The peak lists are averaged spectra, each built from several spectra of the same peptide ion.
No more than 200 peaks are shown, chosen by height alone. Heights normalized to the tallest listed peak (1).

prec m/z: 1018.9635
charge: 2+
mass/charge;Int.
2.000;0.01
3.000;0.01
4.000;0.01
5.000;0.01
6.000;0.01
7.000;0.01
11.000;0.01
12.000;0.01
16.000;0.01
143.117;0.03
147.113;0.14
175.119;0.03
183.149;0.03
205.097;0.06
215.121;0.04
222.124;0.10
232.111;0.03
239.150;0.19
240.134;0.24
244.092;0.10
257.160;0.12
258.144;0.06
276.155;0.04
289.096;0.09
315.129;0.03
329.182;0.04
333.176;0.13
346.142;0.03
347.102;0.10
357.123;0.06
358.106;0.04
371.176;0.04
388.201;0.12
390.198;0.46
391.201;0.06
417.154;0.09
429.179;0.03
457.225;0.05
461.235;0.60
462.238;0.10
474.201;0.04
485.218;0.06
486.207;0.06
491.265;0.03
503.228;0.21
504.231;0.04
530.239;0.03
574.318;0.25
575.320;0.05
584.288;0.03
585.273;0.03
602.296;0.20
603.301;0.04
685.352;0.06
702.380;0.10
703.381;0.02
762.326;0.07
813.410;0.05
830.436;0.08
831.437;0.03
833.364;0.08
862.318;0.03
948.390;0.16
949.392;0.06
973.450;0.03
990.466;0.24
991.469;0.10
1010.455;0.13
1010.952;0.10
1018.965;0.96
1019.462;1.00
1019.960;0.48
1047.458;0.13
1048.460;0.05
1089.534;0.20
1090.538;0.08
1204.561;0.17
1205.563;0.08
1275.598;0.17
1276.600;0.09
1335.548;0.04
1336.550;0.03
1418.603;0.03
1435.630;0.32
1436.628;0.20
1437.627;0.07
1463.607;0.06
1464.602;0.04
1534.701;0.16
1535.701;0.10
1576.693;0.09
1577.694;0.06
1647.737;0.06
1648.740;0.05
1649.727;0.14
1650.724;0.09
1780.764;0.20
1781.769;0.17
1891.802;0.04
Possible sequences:
1. KQMDVC[Carbamidomethyl]ADVC[Carbamidomethyl]QQIAGGEK (confident, 99%)
Theoretical neutral mass: 2035.9125 Da | Bond coverage: 16 of 17 | Species: Escherichia coli | Order taken from the database: K1-Q2
Marked peaks:
147.113 → y1
239.150 → b2-H2O
240.134 → b2-NH3
244.092 → int(GGE)
257.160 → b2
258.144 → y2-H2O
276.155 → y2
289.096 → int(C[Carbamidomethyl]Q)
315.129 → int(AGGE)
333.176 → y3
346.142 → int(MDV)
347.102 → int(C[Carbamidomethyl]AD)
371.176 → b3-NH3
388.201 → b3
390.198 → y4
391.201 → y4 M+1
417.154 → int(C[Carbamidomethyl]QQ)
461.235 → y5
462.238 → y5 M+1
474.201 → int(QMDV)
485.218 → b4-H2O
503.228 → b4
504.231 → b4 M+1
530.239 → int(C[Carbamidomethyl]QQI)
574.318 → y6
575.320 → y6 M+1
584.288 → b5-H2O
585.273 → b5-NH3
602.296 → b5
603.301 → b5 M+1
685.352 → y7-NH3
702.380 → y7
703.381 → y7 M+1
762.326 → b6
813.410 → y8-NH3
830.436 → y8
831.437 → y8 M+1
833.364 → b7
948.390 → b8
949.392 → b8 M+1
990.466 → y9
991.469 → y9 M+1
1010.455 → p-NH3²⁺
1010.952 → p-NH3²⁺ M+1
1018.965 → p²⁺
1019.462 → a9
1047.458 → b9
1048.460 → b9 M+1
1089.534 → y10
1090.538 → y10 M+1
1204.561 → y11
1205.563 → y11 M+1
1275.598 → y12
1276.600 → y12 M+1
1335.548 → b11
1336.550 → b11 M+1
1418.603 → y13-NH3
1435.630 → y13
1436.628 → y13 M+1
1437.627 → y13 M+2
1463.607 → b12
1464.602 → b12 M+1
1534.701 → y14
1535.701 → y14 M+1
1576.693 → b13
1577.694 → b13 M+1
1647.737 → b14
1648.740 → b14 M+1
1649.727 → y15
1650.724 → y15 M+1
1780.764 → y16
1781.769 → y16 M+1
1891.802 → y17-NH3

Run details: The sample material stems from Escherichia coli. The method of fragmentation was HCD.